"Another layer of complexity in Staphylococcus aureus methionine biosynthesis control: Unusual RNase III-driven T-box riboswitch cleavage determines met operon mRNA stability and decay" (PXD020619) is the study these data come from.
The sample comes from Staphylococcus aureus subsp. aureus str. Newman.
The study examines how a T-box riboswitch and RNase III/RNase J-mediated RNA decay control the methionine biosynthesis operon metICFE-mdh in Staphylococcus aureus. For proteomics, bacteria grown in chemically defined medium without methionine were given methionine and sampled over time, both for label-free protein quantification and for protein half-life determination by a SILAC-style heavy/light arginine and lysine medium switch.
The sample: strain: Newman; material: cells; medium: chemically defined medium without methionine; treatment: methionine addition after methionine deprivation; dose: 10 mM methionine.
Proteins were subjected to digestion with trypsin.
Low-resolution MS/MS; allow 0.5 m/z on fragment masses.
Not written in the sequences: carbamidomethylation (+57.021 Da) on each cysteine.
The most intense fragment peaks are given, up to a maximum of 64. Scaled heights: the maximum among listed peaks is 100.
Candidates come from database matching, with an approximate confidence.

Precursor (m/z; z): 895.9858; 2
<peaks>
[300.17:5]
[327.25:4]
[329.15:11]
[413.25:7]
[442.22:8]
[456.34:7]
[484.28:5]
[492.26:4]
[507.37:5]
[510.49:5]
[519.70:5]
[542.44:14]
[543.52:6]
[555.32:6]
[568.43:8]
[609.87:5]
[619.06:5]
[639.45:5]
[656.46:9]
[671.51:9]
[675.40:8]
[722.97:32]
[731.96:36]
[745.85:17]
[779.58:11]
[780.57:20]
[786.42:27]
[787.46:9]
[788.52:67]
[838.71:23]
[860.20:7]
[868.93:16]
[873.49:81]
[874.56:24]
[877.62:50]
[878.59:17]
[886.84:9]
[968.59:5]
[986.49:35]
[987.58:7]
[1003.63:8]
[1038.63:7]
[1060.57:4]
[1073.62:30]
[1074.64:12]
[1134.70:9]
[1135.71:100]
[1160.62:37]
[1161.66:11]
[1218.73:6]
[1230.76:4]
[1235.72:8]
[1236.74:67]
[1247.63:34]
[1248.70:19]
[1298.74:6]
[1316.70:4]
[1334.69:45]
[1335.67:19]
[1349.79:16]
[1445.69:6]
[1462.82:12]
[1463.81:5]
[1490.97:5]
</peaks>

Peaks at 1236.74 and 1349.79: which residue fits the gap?
The two peaks differ by 113.05; this matches leucine or isoleucine (L/I), residue mass 113.08.

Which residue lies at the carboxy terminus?
That is arginine (R).

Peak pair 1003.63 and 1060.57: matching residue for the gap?
The difference is 56.94, which corresponds to glycine (G), residue mass 57.02.

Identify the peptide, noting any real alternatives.
DNVLITPHIGSASVTTR(+10) (99%)

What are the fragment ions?
329.15 (b3) | 442.22 (b4) | 568.43 (y11^2+) | 619.06 (y12^2+) | 639.45 (b6-17) | 656.46 (b6) | 675.40 (y13^2+) | 722.97 (y14-18^2+) | 731.96 (y14^2+) | 788.52 (y8) | 838.71 (y16^2+) | 873.49 (b8-17) | 874.56 (b8-17 13C) | 886.84 (prec-18^2+) | 1003.63 (b9) | 1038.63 (y10) | 1060.57 (b10) | 1135.71 (y11) | 1236.74 (y12) | 1349.79 (y13) | 1462.82 (y14) | 1463.81 (y14 13C)

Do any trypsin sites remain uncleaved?
Missed cleavages: none.

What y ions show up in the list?
y8, y10, y11, y12, y13, y14 and y16.

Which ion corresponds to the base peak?
Ion y11 is the peak at m/z 1135.71: the last 11 residues (PHIGSASVTTR), charge 1+.